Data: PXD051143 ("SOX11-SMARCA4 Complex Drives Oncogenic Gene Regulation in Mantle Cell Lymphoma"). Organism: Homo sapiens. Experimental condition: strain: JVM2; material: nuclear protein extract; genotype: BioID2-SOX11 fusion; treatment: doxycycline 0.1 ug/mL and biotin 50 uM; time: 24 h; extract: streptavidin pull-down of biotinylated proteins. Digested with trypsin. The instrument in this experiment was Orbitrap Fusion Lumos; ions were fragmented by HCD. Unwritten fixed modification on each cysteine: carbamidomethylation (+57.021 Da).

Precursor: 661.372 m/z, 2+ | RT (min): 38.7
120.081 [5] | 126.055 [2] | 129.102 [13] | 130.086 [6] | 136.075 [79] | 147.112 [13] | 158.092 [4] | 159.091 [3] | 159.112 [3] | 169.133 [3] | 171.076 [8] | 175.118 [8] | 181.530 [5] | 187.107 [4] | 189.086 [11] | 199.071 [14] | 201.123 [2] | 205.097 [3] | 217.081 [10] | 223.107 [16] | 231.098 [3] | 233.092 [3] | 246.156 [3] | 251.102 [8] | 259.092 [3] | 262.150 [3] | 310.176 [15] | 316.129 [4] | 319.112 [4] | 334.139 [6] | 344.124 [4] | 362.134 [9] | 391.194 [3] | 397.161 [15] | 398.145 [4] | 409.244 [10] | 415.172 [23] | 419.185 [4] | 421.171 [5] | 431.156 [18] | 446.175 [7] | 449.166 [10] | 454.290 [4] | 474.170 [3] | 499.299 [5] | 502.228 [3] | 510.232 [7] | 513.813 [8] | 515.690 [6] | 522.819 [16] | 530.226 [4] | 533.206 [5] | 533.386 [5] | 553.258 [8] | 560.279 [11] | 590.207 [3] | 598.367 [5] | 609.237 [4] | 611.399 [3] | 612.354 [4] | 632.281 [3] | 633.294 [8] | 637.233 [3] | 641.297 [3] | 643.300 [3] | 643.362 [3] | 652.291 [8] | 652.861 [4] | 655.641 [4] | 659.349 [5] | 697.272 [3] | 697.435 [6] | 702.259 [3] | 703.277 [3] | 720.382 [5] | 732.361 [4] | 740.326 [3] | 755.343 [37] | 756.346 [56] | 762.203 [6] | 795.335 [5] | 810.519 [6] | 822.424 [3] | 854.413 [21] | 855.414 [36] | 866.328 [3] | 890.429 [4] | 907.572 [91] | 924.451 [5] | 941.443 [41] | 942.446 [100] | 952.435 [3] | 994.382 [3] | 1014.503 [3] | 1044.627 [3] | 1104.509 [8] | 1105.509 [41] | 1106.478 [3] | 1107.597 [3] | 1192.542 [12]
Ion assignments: 175.118 -> y1 +R | 499.299 -> y5 | 598.367 -> y6 +V | 697.435 -> y7 +V | 810.519 -> y8 +I | 907.572 -> y9 +P | 454.290 -> y9^2+ | 1044.627 -> y10 +H | 522.819 -> y10^2+ | 415.172 -> b3 +NYH | 158.092 -> y1-NH3 | 397.161 -> b3-H2O | 398.145 -> b3-NH3 | 652.861 -> prec-NH3^2+ | 136.075 -> imm. Y
Plausible peptides: {"NYHPIVVPGLGR": 0.99}
Molecular formula: C61H96N18O15
Theoretical neutral mass: 1320.7303 Da
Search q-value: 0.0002
Protein match: General transcription factor 3C polypeptide 1 (GTF3C1, Q12789)
Species: Homo sapiens
Observed mass: 1320.729 Da
Order not shown by the fragments: N1-Y2, P8-G11